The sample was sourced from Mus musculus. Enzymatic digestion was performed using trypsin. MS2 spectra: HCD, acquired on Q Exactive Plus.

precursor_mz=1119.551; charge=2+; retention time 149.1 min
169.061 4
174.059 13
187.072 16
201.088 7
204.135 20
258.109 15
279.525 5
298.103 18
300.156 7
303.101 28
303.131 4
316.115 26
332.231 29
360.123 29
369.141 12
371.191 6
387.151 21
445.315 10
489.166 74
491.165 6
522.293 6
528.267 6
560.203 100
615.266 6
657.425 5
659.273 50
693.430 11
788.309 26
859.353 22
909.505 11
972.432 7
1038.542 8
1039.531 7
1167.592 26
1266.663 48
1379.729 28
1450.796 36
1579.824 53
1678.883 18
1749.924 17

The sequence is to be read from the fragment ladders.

The precursor is at m/z 1119.551, its charge is 2+, and its neutral mass is 2237.087 Da.

y fragments, read from the C-terminus, starting with one water and one proton (19.018):
y2 204.135: +185.117 = tentatively G + K, order unknown
y3 332.231: +128.096 = K
y4 445.315: +113.084 = L/I
y6 693.430: +248.115 = tentatively F + T, order unknown
y8 909.505: +216.075 = tentatively C + L/I, or D + T, or E + S, order unknown
y9 1038.542: +129.037 = E
y10 1167.592: +129.050 = E
y11 1266.663: +99.071 = V
y12 1379.729: +113.066 = L/I
y14 1579.824: +200.095 = tentatively A + E, order unknown
y15 1678.883: +99.059 = V
y16 1749.924: +71.041 = A
Whole peptide (MH+) minus the last y ion: 488.17 = a gap, left open

The b series is read from the N-terminus and starts from a proton (1.007):
b1 174.059: +173.052 = M with the terminal +42.01
b2 303.101: +129.042 = E
b3 360.123: +57.022 = G
b4 489.166: +129.043 = E
b5 560.203: +71.037 = A
b6 659.273: +99.070 = V
b7 788.309: +129.036 = E
b8 859.353: +71.044 = A
b9 972.432: +113.079 = L/I

Together the steps give (ac)-MEGEAVEALVEE[gap 216.075][gap 248.115]LK[gap 185.117], with each open stretch written as its mass. Any L could be I.

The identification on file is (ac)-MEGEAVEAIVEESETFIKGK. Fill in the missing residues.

216.075 = SE (calculated 216.075)
248.115 = TF (calculated 248.116)
185.117 = GK (calculated 185.116)
Whole peptide: calculated 2237.077 Da, measured 2237.087.

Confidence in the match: 99%
Marked peaks:
169.06: int. EG-H2O
174.06: b(1)
187.07: int. EG
201.09: int. EA
204.14: y(2)
258.11: int. GEA
298.10: int. EGE-H2O
300.16: int. EAV
303.10: b(2)
316.12: int. EGE
332.23: y(3)
360.12: b(3)
371.19: int. AVEA
387.15: int. EGEA
445.32: y(4)
489.17: b(4)
560.20: b(5)
659.27: b(6)
693.43: y(6)
788.31: b(7)
859.35: b(8)
909.51: y(8)
972.43: b(9)
1038.54: y(9)
1167.59: y(10)
1266.66: y(11)
1379.73: y(12)
1450.80: y(13)
1579.82: y(14)
1678.88: y(15)
1749.92: y(16)